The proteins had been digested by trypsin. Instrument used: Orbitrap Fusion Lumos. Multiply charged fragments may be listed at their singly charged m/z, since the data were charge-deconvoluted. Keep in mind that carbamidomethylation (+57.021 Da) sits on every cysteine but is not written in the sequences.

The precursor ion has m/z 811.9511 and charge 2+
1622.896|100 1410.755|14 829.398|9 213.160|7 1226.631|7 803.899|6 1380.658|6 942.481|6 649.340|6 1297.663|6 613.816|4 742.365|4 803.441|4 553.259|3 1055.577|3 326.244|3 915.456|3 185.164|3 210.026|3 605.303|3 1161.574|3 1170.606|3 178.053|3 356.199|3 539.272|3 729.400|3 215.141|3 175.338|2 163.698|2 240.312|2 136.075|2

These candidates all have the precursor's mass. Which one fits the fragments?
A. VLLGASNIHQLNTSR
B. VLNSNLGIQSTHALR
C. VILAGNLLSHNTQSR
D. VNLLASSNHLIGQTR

The answer is VILAGNLLSHNTQSR, option C. Totals of matched b and y ions: 5 for A, 2 for B, 12 for C and 0 for D.

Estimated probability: 0.99
Labelled peaks: 605.303 = y5 | 742.365 = y6 | 829.398 = y7 | 942.481 = y8 | 1055.577 = y9 | 1226.631 = y11 | 613.816 = y11++ | 1297.663 = y12 | 649.340 = y12++ | 1410.755 = y13 | 213.160 = b2 | 326.244 = b3 | 185.164 = a2 | 803.441 = precursor-NH3++